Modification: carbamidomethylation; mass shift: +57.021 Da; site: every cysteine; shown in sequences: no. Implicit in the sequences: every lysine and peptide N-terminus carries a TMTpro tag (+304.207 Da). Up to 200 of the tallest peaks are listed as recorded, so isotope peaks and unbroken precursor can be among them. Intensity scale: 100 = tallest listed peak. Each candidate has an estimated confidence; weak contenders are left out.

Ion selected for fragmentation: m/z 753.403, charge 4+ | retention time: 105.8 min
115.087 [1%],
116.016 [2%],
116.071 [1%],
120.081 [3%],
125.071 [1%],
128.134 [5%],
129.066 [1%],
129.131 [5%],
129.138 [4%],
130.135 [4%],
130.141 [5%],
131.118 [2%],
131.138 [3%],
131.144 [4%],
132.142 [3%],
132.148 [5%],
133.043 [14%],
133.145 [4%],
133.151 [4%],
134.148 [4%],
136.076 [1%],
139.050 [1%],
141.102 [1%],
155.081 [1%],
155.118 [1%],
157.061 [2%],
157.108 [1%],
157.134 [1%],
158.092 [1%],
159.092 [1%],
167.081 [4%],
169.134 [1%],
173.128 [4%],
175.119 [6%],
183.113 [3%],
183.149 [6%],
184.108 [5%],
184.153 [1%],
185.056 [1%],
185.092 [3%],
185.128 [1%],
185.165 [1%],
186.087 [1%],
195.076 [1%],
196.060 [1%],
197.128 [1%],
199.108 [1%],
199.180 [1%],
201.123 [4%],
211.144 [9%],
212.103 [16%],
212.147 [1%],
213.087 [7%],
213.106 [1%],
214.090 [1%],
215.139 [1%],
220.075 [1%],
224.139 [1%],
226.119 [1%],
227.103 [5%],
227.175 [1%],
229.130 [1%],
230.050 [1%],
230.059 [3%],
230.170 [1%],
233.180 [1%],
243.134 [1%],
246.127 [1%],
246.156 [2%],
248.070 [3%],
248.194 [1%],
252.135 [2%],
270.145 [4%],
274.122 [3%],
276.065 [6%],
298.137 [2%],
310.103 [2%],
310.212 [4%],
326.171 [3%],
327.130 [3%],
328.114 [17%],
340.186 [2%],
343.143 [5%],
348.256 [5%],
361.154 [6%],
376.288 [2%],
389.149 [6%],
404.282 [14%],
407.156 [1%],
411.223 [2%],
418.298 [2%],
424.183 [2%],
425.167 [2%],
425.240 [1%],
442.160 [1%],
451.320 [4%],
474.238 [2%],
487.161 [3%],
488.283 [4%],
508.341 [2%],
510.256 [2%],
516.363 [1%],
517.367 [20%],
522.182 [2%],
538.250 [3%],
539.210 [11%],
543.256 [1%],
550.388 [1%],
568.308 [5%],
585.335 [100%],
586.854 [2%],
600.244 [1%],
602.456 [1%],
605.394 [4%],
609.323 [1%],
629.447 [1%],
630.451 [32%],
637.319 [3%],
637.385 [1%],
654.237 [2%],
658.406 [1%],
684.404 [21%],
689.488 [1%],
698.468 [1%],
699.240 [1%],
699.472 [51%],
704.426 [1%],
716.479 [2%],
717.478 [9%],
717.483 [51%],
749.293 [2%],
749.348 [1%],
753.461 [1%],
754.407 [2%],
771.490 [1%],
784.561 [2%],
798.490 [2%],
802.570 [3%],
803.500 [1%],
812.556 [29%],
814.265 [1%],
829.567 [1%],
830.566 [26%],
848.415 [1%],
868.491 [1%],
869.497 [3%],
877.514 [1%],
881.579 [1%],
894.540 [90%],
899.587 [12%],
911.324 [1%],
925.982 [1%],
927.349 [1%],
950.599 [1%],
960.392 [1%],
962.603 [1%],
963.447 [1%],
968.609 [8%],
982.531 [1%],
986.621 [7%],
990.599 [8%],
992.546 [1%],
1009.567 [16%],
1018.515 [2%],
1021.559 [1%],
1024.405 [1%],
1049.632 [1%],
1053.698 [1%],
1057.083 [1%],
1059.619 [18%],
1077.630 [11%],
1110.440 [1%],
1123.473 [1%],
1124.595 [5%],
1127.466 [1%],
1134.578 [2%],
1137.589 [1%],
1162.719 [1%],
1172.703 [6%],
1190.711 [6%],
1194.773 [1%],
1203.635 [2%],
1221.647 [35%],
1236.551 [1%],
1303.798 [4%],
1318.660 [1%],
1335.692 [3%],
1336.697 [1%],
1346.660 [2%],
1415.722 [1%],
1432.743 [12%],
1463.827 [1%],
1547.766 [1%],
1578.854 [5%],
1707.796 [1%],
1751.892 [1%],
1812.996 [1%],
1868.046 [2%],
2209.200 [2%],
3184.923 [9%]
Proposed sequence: VLLSICSLLCDPNPDDPLVPEIAR (almost certain)
Molecular formula: C126[13C]7H221N31[15N]2O41S2; Monoisotopic mass: 3009.5840 Da; Share of listed intensity explained: 83%; Backbone bonds with an ion: 21 of 23; Measured neutral mass: 3009.583 Da; Order not shown by the fragments: P17-L18, E21-I22
Labelled peaks:
- tag reporter, 128.134
- tag reporter, 129.131
- tag reporter, 129.138
- tag reporter, 130.135
- tag reporter, 130.141
- tag reporter, 131.138
- tag reporter, 131.144
- tag reporter, 132.142
- tag reporter, 132.148
- imm C(cam), 133.043
- tag reporter, 133.145
- tag reporter, 133.151
- tag reporter, 134.148
- y1-18, 157.108
- IA-28 internal, 157.134
- y1-17, 158.092
- VP-28 internal, 169.134
- LS-28 internal, 173.128
- y1, 175.119
- LS-18 internal, 183.113
- PL-28 internal, 183.149
- PN-28 internal, 184.108
- PL-28 internal 13C, 184.153
- DP-28 internal, 185.092
- IA internal, 185.128
- VP internal, 197.128
- PE-28 internal, 199.108
- LL-28 internal, 199.180
- LS internal, 201.123
- PL internal, 211.144
- PN internal, 212.103
- PL internal 13C, 212.147
- DP internal, 213.087
- PN internal 13C, 213.106
- DP internal 13C, 214.090
- EI-28 internal, 215.139
- CS-28 internal, 220.075
- PE internal, 227.103
- LL internal, 227.175
- y2-17, 229.130
- CS-18 internal, 230.059
- EI internal, 243.134
- IC-28 internal, 246.127
- y2, 246.156
- CS internal, 248.070
- IC internal, 274.122
- CD internal, 276.065
- PLV internal, 310.212
- DPL internal, 326.171
- DPN internal, 327.130
- PDD internal, 328.114
- PEI internal, 340.186
- SIC-18 internal, 343.143
- SIC internal, 361.154
- a1, 376.288
- LCD internal, 389.149
- b1, 404.282
- PEIA internal, 411.223
- DPNP internal, 424.183
- PDDP internal, 425.167
- DPLV internal, 425.240
- NPDD internal, 442.160
- LSIC internal, 474.238
- CDPN internal, 487.161
- y4, 488.283
- b2, 517.367
- PDDPL internal, 538.250
- PNPDD internal, 539.210
- y5-17, 568.308
- y5, 585.335
- a3, 602.456
- b3, 630.451
- PDDPLV internal, 637.319
- y6, 684.404
- a4, 689.488
- b4-18, 699.472
- b4, 717.483
- a5, 802.570
- b5-18, 812.556
- b5, 830.566
- y8-17, 877.514
- y8, 894.540
- a6, 962.603
- b6, 990.599
- y9-17, 992.546
- y9, 1009.567
- a7, 1049.632
- b7-18, 1059.619
- b7, 1077.630
- y10, 1124.595
- a8, 1162.719
- b8-18, 1172.703
- b8, 1190.711
- y11-18, 1203.635
- y11, 1221.647
- b9, 1303.798
- y12-17, 1318.660
- y12, 1335.692
- y12 13C, 1336.697
- y13-17, 1415.722
- y13, 1432.743
- b10, 1463.827
- y14, 1547.766
- b11, 1578.854
- y15, 1707.796

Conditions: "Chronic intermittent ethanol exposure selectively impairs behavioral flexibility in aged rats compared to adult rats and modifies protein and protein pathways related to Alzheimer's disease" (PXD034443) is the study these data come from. Species of origin: Rattus norvegicus. Experimental condition: material: hippocampus; time: aged (70 weeks old at start); tmt mix: ethanol gavage and water gavage rats; fraction: 14. Peptides were produced with trypsin as the protease. Acquired on Q Exactive HF.